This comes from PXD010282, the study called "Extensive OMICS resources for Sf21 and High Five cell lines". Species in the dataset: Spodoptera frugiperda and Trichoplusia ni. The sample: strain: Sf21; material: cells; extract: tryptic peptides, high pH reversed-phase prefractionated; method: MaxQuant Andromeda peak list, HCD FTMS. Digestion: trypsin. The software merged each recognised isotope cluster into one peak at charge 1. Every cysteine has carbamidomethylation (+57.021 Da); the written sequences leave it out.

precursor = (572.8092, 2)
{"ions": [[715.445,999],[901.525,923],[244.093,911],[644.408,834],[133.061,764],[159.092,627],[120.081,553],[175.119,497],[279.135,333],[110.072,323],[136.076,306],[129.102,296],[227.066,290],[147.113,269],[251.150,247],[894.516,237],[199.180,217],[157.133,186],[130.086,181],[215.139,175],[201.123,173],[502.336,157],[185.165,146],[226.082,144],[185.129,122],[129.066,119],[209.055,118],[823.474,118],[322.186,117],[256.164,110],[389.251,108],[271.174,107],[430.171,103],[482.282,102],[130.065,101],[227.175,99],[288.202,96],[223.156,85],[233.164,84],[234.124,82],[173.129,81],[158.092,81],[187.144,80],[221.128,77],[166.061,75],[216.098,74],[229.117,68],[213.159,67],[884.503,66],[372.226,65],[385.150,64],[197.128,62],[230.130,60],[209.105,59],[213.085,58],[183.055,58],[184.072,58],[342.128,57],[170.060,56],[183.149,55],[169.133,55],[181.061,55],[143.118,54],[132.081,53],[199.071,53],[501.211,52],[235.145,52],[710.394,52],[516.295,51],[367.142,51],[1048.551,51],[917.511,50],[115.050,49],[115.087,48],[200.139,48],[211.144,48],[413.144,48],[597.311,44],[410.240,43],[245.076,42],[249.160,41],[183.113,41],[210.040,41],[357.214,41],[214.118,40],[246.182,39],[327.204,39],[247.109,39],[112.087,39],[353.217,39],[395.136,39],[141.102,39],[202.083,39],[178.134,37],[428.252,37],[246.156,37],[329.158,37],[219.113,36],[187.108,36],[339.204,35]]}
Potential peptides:
- DQWAAALTLR (confident)
PTMs: none; Chemical formula: C51H81N15O15; Theoretical neutral mass: 1143.6037 Da; Mass error: +0.2 ppm; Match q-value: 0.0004; Order not fixed by the main ion series: D1-Q2
Peak identities: Imm-R-NH3 at 112.087, int(AL-CO) at 157.133, y1-NH3 at 158.092, Imm-W at 159.092, y1 at 175.119, int(AL) at 185.129, int(LT-CO) at 187.144, int(LT-H2O) at 197.128, int(AAA) at 214.118, int(LT) at 215.139, a2 at 216.098, b2-H2O at 226.082, b2-NH3 at 227.066, b2 at 244.093, int(AAL) at 256.164, y2-NH3 at 271.174, y2 at 288.202, int(AAAL) at 327.204, int(WAA) at 329.158, int(AALT) at 357.214, y3-NH3 at 372.226, y3 at 389.251, b3-NH3 at 413.144, b3 at 430.171, b4 at 501.211, y4 at 502.336, y6 at 644.408, y7 at 715.445, y8-NH3 at 884.503, y8 at 901.525